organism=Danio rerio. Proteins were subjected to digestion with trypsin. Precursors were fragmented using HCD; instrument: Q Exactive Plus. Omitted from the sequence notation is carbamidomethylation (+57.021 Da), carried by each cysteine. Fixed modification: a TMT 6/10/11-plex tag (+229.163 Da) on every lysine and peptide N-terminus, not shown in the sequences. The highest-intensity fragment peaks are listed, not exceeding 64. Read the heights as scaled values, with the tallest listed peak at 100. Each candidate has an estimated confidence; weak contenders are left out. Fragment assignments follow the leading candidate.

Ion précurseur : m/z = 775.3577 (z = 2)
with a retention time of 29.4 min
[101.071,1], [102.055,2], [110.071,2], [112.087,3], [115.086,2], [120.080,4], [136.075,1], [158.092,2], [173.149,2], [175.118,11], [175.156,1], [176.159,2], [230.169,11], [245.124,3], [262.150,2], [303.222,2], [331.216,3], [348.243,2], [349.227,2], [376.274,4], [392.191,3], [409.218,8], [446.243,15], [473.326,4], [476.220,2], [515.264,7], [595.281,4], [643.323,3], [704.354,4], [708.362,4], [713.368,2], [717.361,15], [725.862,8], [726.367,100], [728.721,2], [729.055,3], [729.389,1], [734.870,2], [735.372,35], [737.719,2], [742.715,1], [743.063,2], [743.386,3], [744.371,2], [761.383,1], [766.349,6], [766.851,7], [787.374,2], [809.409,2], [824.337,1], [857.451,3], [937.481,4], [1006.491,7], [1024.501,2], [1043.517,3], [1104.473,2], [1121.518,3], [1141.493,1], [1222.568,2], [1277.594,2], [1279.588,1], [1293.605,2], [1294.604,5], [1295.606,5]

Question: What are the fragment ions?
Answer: 726.367 [prec-H3PO4++], 446.243 [b2], 230.169 [cleaved tag], 175.118 [y1], 409.218 [y3], 515.264 [b3-H3PO4], 1006.491 [y9-H3PO4], 766.851 [prec-H2O++ isotope], 766.349 [prec-H2O++], 120.080 [imm F], 595.281 [y5], 708.362 [y6], 331.216 [b1], 1043.517 [b8-H3PO4], 245.124 [y2-NH3], 1121.518 [y10-H3PO4], 112.087 [imm R-NH3], 857.451 [b6-H3PO4], 392.191 [y3-NH3], 643.323 [b4-H3PO4], 744.371 [b5-H3PO4], 809.409 [y7], 158.092 [y1-NH3], 262.150 [y2], 102.055 [imm E], 1104.473 [y9], 303.222 [a1], 1141.493 [b8], 824.337 [b5-H2O], 101.071 [imm Q]

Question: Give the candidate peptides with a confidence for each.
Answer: TDS[Phospho]QTIGEFSR 99%

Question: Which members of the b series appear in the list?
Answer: b1, b2 and b8.

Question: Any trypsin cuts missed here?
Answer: None present.

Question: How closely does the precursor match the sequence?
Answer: That is an error of -1.0 ppm, since the calculated m/z is 775.3585.

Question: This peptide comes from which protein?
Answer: GRB2-associated-binding protein 1 isoform X1 (gab1, A0A8M6YUV9), residues 591 to 601.